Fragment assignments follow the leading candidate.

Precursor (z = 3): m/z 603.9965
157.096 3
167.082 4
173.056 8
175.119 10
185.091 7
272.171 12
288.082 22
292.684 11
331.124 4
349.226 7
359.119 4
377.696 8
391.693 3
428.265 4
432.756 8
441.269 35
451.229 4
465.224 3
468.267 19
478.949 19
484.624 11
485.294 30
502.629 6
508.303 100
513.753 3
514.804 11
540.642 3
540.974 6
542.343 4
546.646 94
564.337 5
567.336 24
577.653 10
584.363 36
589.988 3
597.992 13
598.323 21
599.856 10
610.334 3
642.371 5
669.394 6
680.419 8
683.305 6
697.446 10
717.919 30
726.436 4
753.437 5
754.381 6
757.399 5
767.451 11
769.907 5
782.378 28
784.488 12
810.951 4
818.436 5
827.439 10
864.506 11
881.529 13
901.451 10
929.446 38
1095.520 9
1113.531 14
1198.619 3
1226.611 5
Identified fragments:
175.119: y1
272.171: y2
485.294: y4
584.363: y5
292.684: y5++
697.446: y6
349.226: y6++
881.529: y8
441.269: y8++
514.804: y9++
564.337: y10++
599.856: y11++
726.436: y13++
508.303: y14+++
546.646: y15+++
173.056: b2
288.082: b3
359.119: b4
683.305: b7
782.378: b8
391.693: b8++
929.446: b9
465.224: b9++
513.753: b10++
1113.531: b11
1226.611: b12
769.907: b15++
818.436: b16++
468.267: y4-NH3
567.336: y5-NH3
680.419: y6-NH3
767.451: y7-NH3
864.506: y8-NH3
432.756: y8-NH3++
669.394: y12-NH3++
717.919: y13-NH3++
753.437: y14-NH3++
810.951: y15-NH3++
1095.520: b11-H2O
331.124: a4
754.381: a8
901.451: a9
1198.619: a12
597.992: p-H2O+++
598.323: p-NH3+++
157.096: internal VG
167.082: internal PS-H2O
185.091: internal PS
Top candidate: GDDAPRAVFPSIVGRPR
Match probability: 0.99
Chemical formula: C79H128N26O23
Calculated monoisotopic mass: 1808.9646 Da
Precursor error: +1.7 ppm
Bond coverage: 13 of 16
Measured neutral mass: 1808.968 Da

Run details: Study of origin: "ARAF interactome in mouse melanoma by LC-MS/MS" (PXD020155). The sample was sourced from Mus musculus. Experimental condition: strain: NRAS-mutated mouse melanoma cells; material: cultured melanoma cells; medium: HAM F-12 with 10% fetal bovine serum; extract: anti-ARAF immunoprecipitation, on-bead tryptic digest. Enzyme: trypsin. Peptides were fragmented with HCD and the spectra were recorded on Q Exactive HF-X.